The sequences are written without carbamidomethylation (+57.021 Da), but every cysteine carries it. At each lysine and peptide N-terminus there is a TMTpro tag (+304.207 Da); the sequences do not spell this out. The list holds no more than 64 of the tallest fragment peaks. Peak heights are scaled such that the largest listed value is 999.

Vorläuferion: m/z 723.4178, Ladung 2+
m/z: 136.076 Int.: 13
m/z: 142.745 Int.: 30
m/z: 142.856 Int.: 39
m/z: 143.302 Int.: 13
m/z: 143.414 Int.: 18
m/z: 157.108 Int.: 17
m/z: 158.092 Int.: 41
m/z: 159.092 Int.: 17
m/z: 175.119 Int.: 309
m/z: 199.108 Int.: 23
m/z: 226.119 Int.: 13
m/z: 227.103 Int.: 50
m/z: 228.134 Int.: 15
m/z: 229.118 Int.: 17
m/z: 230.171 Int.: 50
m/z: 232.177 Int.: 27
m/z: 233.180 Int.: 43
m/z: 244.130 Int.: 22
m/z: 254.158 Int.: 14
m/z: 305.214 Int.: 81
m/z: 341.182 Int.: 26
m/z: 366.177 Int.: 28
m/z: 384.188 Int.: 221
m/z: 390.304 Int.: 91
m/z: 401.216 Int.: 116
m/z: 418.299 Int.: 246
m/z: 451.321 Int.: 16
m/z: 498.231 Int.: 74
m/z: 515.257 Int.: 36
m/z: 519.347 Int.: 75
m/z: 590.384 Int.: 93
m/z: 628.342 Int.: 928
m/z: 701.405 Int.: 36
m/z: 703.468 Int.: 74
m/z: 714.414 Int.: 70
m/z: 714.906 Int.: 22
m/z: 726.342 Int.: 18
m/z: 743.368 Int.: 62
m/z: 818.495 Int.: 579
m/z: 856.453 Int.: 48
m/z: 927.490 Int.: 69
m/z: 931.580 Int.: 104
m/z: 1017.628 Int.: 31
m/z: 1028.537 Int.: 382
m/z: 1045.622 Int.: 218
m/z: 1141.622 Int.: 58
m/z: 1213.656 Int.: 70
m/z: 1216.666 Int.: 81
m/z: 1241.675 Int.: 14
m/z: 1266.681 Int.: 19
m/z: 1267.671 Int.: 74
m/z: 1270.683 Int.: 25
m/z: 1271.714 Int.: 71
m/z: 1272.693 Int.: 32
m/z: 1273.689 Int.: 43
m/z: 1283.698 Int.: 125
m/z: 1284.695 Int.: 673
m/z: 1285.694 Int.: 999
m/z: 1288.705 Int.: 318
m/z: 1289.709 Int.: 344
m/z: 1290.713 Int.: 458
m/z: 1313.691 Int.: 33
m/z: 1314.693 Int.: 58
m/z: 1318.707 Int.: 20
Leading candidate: ITALDLNPER (prob. 99%)
Modifications: only the fixed ones; Calculated mass: 1444.8210 Da; Explained intensity: 52%; Backbone bonds with an ion: 8 of 9; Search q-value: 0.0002; From protein: Autophagy-related protein 16-1 (Atg16l1, Q8C0J2); Protein positions: 491-500; Organism: Mus musculus; Order not fixed by the main ion series: P8-E9
Peak identities: 157.108: y1-H2O | 158.092: y1-NH3 | 175.119: y1 | 199.108: internal PE-CO | 227.103: internal PE | 228.134: internal LN | 229.118: internal LD | 305.214: whole tag | 384.188: y3-NH3 | 390.304: a1 | 401.216: y3 | 418.299: b1 | 498.231: y4-NH3 | 515.257: y4 | 519.347: b2 | 590.384: b3 | 628.342: y5 | 703.468: b4 | 714.414: parent-H2O++ | 714.906: parent-NH3++ | 726.342: y6-NH3 | 743.368: y6 | 818.495: b5 | 856.453: y7 | 927.490: y8 | 931.580: b6 | 1017.628: a7 | 1028.537: y9 | 1045.622: b7 | 1271.714: b9

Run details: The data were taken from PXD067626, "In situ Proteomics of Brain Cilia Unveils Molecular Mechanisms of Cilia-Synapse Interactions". Material from Mus musculus was analysed. Conditions of this sample: extract: streptavidin-enriched biotinylated proteins; fraction: fraction 5. Digestion: trypsin. Tandem mass spectra were obtained by HCD.